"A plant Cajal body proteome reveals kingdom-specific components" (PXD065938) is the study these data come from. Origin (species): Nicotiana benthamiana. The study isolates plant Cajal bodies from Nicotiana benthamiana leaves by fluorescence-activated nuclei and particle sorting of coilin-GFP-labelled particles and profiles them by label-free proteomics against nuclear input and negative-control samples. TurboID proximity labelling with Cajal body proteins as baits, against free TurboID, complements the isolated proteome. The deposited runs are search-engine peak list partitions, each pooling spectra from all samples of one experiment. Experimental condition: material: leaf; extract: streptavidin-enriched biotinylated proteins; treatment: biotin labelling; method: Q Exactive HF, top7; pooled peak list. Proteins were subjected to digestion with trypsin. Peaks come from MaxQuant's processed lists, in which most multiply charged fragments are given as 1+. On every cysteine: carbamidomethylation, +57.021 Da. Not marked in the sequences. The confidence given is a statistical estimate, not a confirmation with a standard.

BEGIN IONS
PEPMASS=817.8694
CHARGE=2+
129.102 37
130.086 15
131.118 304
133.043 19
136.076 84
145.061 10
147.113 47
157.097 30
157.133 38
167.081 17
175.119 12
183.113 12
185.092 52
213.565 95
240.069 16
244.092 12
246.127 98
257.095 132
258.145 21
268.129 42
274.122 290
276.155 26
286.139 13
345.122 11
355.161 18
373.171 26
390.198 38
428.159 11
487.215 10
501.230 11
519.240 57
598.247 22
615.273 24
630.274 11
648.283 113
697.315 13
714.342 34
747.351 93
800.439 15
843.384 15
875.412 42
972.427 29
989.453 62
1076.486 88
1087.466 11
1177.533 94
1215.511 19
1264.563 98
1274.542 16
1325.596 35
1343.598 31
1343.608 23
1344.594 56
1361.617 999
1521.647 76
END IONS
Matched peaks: 129.102 -> y(1)-H2O | 130.086 -> y(1)-NH3 | 133.043 -> imm C(cam) | 147.113 -> y(1) | 157.097 -> PS-CO internal | 167.081 -> PS-H2O internal | 185.092 -> PS internal | 244.092 -> EN internal | 246.127 -> a(2) | 258.145 -> y(2)-H2O | 268.129 -> PST-H2O internal | 274.122 -> b(2) | 276.155 -> y(2) | 286.139 -> PST internal | 345.122 -> CPS internal | 373.171 -> y(3)-NH3 | 390.198 -> y(3) | 487.215 -> PSTSN internal | 501.230 -> y(4)-H2O | 519.240 -> y(4) | 615.273 -> PSTSNQ internal | 630.274 -> y(5)-H2O | 648.283 -> y(5) | 747.351 -> y(6) | 875.412 -> y(7) | 972.427 -> y(8)-NH3 | 989.453 -> y(8) | 1076.486 -> y(9) | 1177.533 -> y(10) | 1264.563 -> y(11) | 1343.608 -> y(12)-H2O | 1344.594 -> y(12)-NH3 | 1361.617 -> y(12) | 1521.647 -> y(13)
Peptide candidates:
1) ICPSTSNQVEENEK	99%
Modified residues: only the fixed ones | Precursor error: -0.7 ppm | Share of listed intensity explained: 74% | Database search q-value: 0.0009